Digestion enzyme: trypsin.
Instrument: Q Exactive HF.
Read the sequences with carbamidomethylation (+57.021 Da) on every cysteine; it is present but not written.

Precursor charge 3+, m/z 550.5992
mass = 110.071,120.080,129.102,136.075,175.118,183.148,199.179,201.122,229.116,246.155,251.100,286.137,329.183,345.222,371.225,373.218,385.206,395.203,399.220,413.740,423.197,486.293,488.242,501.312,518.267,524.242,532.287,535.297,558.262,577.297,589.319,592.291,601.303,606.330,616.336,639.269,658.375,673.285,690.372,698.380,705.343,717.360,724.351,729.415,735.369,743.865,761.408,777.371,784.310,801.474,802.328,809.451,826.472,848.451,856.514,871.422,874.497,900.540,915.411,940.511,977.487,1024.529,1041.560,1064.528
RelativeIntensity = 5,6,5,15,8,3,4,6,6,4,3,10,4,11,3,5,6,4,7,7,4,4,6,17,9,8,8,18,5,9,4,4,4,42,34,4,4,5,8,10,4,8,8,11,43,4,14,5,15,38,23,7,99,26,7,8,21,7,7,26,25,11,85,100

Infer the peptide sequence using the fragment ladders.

Taking the precursor at m/z 550.5992 with its charge of 3+, we get a neutral mass of 1648.776 Da.

y ladder as read from the C-terminus, with water plus a proton (19.018) as the base:
y1 175.118: +156.100 = R
y2 246.155: +71.037 = A
y3 345.222: +99.067 = V
y4 535.297: +190.075 = W(+3.99)
y5 606.330: +71.033 = A
y6 735.369: +129.039 = E
y7 848.451: +113.082 = L/I
y8 977.487: +129.036 = E
y9 1064.528: +87.041 = S
From the end of the y ladder to the whole peptide (MH+): 585.26 = residues not identified by this step

Stepping through the b ions from the N-terminus, beginning from a proton (1.007):
b? 673.285: +672.278 = residues not identified by this step
b? 802.328: +129.043 = E
b? 915.411: +113.083 = L/I

Result: <gap 585.26>SELEAW(+3.99)VAR, incomplete where a mass is shown. Any L could be I.

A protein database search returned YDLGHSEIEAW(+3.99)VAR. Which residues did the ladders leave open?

The gap of 585.26 is YDLGH, calculated 585.255.
Peptide mass: 1648.785 Da (calculated).

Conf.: 0.90
Ions assigned: y1+ = 175.118, y2+ = 246.155, y3+ = 345.222, y4+ = 535.297, y5+ = 606.330, y6+ = 735.369, y7+ = 848.451, y8+ = 977.487, y9+ = 1064.528, y10++ = 601.303, y13++ = 743.865, b6+ = 673.285, b7+ = 802.328, b8+ = 915.411, b10++ = 558.262, y4-NH3+ = 518.267, y5-NH3+ = 589.319, y6-H2O+ = 717.360, y10-H2O++ = 592.291, b7-H2O+ = 784.310, a2+ = 251.100, internal-DL-CO = 201.122, internal-DL = 229.116, internal-DLG = 286.137, internal-LGHS = 395.203, internal-DLGH = 423.197, H immonium = 110.071, Y immonium = 136.075